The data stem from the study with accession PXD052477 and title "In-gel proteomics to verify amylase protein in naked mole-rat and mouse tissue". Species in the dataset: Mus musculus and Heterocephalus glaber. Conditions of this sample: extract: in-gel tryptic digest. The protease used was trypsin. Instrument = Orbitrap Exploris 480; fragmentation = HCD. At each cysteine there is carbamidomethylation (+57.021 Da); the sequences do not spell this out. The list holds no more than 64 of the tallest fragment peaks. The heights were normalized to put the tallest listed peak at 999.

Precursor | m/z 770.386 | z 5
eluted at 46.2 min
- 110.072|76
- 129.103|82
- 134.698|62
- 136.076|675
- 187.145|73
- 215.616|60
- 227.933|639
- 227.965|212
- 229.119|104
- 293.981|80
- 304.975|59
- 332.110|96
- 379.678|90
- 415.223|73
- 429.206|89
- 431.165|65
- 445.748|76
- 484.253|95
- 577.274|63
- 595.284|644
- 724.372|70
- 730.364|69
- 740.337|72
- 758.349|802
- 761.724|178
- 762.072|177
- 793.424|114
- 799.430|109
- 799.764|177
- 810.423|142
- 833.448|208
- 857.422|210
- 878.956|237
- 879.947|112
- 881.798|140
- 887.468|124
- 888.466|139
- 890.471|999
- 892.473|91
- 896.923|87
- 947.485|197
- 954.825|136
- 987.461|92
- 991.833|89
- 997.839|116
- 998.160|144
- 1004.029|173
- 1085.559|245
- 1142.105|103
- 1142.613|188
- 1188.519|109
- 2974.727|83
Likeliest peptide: HTLDQYVESDYTLLYLHHGLTSENKPSLSW[+31.9898]LR
Match probability: 35%
Other possibilities: -
Observed mass: 3846.894 Da
Peak labels:
- 110.072|76 (imm(H))
- 129.103|82 (n/a)
- 134.698|62 (n/a)
- 136.076|675 (imm(Y))
- 187.145|73 (n/a)
- 215.616|60 (n/a)
- 227.933|639 (n/a)
- 227.965|212 (n/a)
- 229.119|104 (int LD)
- 293.981|80 (n/a)
- 304.975|59 (n/a)
- 332.110|96 (int ESD)
- 379.678|90 (b6(2+))
- 415.223|73 (n/a)
- 429.206|89 (b7(2+))
- 431.165|65 (n/a)
- 445.748|76 (y7(2+))
- 484.253|95 (n/a)
- 577.274|63 (b5-H2O)
- 595.284|644 (b5)
- 724.372|70 (n/a)
- 730.364|69 (n/a)
- 740.337|72 (b6-H2O)
- 758.349|802 (b6)
- 761.724|178 (n/a)
- 762.072|177 (n/a)
- 793.424|114 (y6)
- 799.430|109 (y20(3+))
- 799.764|177 (y20(3+) isotope)
- 810.423|142 (y14(2+))
- 833.448|208 (n/a)
- 857.422|210 (b7)
- 878.956|237 (y15(2+))
- 879.947|112 (n/a)
- 881.798|140 (n/a)
- 887.468|124 (y22(3+))
- 888.466|139 (n/a)
- 890.471|999 (y7)
- 892.473|91 (n/a)
- 896.923|87 (n/a)
- 947.485|197 (y16(2+))
- 954.825|136 (y24(3+))
- 987.461|92 (n/a)
- 991.833|89 (n/a)
- 997.839|116 (y25(3+))
- 998.160|144 (n/a)
- 1004.029|173 (y17(2+))
- 1085.559|245 (y18(2+))
- 1142.105|103 (y19(2+))
- 1142.613|188 (y19(2+) isotope)
- 1188.519|109 (b10)
- 2974.727|83 (n/a)